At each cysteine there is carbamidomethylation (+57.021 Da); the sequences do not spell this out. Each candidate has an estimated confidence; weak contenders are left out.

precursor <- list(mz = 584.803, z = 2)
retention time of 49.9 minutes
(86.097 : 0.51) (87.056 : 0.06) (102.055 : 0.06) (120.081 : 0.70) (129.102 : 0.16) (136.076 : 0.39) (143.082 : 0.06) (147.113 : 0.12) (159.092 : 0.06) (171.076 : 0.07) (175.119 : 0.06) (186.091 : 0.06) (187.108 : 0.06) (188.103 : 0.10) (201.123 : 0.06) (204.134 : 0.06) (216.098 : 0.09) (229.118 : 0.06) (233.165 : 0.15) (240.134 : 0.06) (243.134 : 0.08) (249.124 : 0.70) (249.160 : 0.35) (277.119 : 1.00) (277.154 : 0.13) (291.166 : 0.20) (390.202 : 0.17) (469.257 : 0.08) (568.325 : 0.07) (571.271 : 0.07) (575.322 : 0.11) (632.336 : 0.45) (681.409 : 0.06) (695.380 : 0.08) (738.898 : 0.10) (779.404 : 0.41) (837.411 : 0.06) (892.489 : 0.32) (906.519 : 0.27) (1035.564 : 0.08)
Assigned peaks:
147.113 → y1
204.134 → y2
291.166 → y3
632.336 → y7
779.404 → y8
892.489 → y9
277.119 → b2
390.202 → b3
129.102 → y1-H2O
187.108 → y2-NH3
249.124 → a2
201.123 → int. IS
243.134 → int. EL
86.097 → imm. L/I
87.056 → imm. N
102.055 → imm. E
120.081 → imm. F
Peptide: FELFGGNISGK (99%)
Mods: none; Chemical formula: C54H81N13O16; Cleavages seen: 6 of 10; Species: Psylliodes chrysocephalus; Measured neutral mass: 1167.591 Da
Probably co-isolated: LYSPEKEPQLVFFR (3+, m/z 584.98): y1 175.119, b2 277.154, y3 469.257, y4 568.325, y5 681.409, y7 906.519, y8 1035.564

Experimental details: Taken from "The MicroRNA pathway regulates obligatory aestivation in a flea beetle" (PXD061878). Sampled organism(s): Psylliodes chrysocephalus. Experimental condition: material: whole body, adult females (pool of 4). enzyme=trypsin. Setup: Q Exactive, HCD.